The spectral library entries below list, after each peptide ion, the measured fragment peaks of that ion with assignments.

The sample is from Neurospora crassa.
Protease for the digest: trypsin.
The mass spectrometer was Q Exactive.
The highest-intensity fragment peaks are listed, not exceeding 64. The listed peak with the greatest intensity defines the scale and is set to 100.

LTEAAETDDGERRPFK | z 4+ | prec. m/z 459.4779
<peaks>
m/z 102.056 intensité 30 = imm(E)
m/z 110.072 intensité 60
m/z 112.087 intensité 10 = imm(R-NH3)
m/z 115.087 intensité 14
m/z 120.081 intensité 26 = imm(F)
m/z 129.103 intensité 100 = y1-H2O
m/z 130.086 intensité 26 = y1-NH3
m/z 136.062 intensité 15
m/z 136.076 intensité 13
m/z 140.071 intensité 11
m/z 142.123 intensité 15
m/z 147.113 intensité 27 = y1
m/z 152.057 intensité 18
m/z 152.108 intensité 9
m/z 155.082 intensité 17
m/z 158.093 intensité 5
m/z 169.133 intensité 8
m/z 173.092 intensité 15
m/z 173.129 intensité 11
m/z 175.119 intensité 43
m/z 183.077 intensité 5
m/z 185.092 intensité 10
m/z 187.144 intensité 19 = a2
m/z 197.129 intensité 17 = b2-H2O
m/z 199.181 intensité 4
m/z 201.087 intensité 13
m/z 203.103 intensité 25
m/z 208.793 intensité 18
m/z 213.087 intensité 10
m/z 215.139 intensité 13 = b2
m/z 231.099 intensité 20
m/z 240.135 intensité 14
m/z 260.197 intensité 4
m/z 263.140 intensité 5
m/z 272.172 intensité 28
m/z 288.174 intensité 5
m/z 302.134 intensité 9 = internal TEA
m/z 352.222 intensité 11 = y5^2
m/z 381.207 intensité 19
m/z 413.076 intensité 12
m/z 416.226 intensité 10
m/z 426.241 intensité 10
m/z 436.742 intensité 9 = y7-NH3^2
m/z 438.719 intensité 4
m/z 441.071 intensité 22
m/z 444.735 intensité 4
m/z 445.254 intensité 41 = y7^2
m/z 475.723 intensité 5
m/z 494.252 intensité 4 = y8-NH3^2
m/z 496.233 intensité 5
m/z 498.270 intensité 4
m/z 502.767 intensité 25 = y8^2
m/z 546.759 intensité 11
m/z 560.279 intensité 10 = y9^2
m/z 602.280 intensité 9
m/z 610.807 intensité 22 = y10^2
m/z 611.797 intensité 5
m/z 666.321 intensité 12 = y11-H2O^2
m/z 666.814 intensité 5 = y11-NH3^2
m/z 675.331 intensité 9 = y11^2
m/z 682.317 intensité 4
m/z 690.376 intensité 11
m/z 710.848 intensité 13 = y12^2
m/z 746.366 intensité 14 = y13^2
</peaks>
Probability: 99%

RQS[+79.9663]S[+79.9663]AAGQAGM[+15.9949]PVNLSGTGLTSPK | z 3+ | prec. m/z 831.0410
<peaks>
m/z 102.056 intensité 17
m/z 112.051 intensité 8
m/z 115.087 intensité 7
m/z 120.081 intensité 7
m/z 129.103 intensité 9 = y1-H2O
m/z 136.062 intensité 11
m/z 136.076 intensité 6
m/z 147.113 intensité 7 = y1
m/z 152.057 intensité 10
m/z 167.082 intensité 7
m/z 169.097 intensité 7
m/z 169.134 intensité 41
m/z 175.120 intensité 24
m/z 185.092 intensité 6
m/z 186.088 intensité 7
m/z 197.128 intensité 14
m/z 210.124 intensité 8
m/z 233.129 intensité 20
m/z 238.119 intensité 16
m/z 244.166 intensité 29 = y2
m/z 256.130 intensité 10
m/z 261.124 intensité 9
m/z 266.114 intensité 6
m/z 276.167 intensité 100
m/z 285.167 intensité 10 = b2
m/z 298.141 intensité 6
m/z 302.717 intensité 12
m/z 309.157 intensité 6
m/z 311.171 intensité 21 = internal PVN
m/z 331.197 intensité 7 = y3
m/z 354.189 intensité 8 = b3-H3PO4
m/z 367.163 intensité 6
m/z 375.688 intensité 6
m/z 376.149 intensité 42
m/z 391.195 intensité 21
m/z 411.207 intensité 7
m/z 423.209 intensité 7
m/z 435.720 intensité 9
m/z 439.716 intensité 9
m/z 460.194 intensité 8 = b9-H3PO4^2
m/z 504.279 intensité 19
m/z 529.228 intensité 9
m/z 553.264 intensité 6
m/z 592.224 intensité 7 = b5-H3PO4
m/z 593.752 intensité 7
m/z 602.352 intensité 6 = y6
m/z 613.262 intensité 6
m/z 631.275 intensité 9
m/z 633.323 intensité 33
m/z 682.326 intensité 10
m/z 732.390 intensité 8
m/z 732.882 intensité 22
m/z 744.370 intensité 6
m/z 750.373 intensité 10
m/z 760.422 intensité 13 = y8
m/z 761.238 intensité 9 = b6
m/z 847.454 intensité 28 = y9
m/z 870.435 intensité 20
m/z 878.424 intensité 6
m/z 941.470 intensité 18
m/z 960.531 intensité 8 = y10
m/z 1012.511 intensité 9
m/z 1074.590 intensité 26 = y11
m/z 1270.697 intensité 15 = y13
</peaks>
Probability: 99%